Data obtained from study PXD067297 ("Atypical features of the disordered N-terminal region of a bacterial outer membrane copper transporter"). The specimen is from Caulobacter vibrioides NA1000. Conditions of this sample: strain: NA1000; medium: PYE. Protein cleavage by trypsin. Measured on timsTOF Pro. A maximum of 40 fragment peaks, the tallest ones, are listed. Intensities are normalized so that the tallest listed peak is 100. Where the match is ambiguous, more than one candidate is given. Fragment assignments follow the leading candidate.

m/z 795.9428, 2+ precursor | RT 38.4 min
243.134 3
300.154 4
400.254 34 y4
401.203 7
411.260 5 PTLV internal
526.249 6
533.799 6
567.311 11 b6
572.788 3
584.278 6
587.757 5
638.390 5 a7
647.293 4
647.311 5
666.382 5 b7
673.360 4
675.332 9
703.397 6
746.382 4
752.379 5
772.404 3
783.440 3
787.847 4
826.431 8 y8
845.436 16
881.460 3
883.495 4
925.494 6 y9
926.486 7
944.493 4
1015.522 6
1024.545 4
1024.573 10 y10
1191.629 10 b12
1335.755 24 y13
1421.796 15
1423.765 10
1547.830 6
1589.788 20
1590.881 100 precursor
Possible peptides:
1) PASPTLVVDPVDPGVK | fairly high
Modified residues: none | Formula: C72H119N17O23 | Calculated mass: 1589.8665 Da | Explained intensity: 55% | Protein: Beta sliding clamp (dnaN, B8GXP6) | Residues the ladder does not order: P1-S3, P4-L6, D9-D12, P13-K16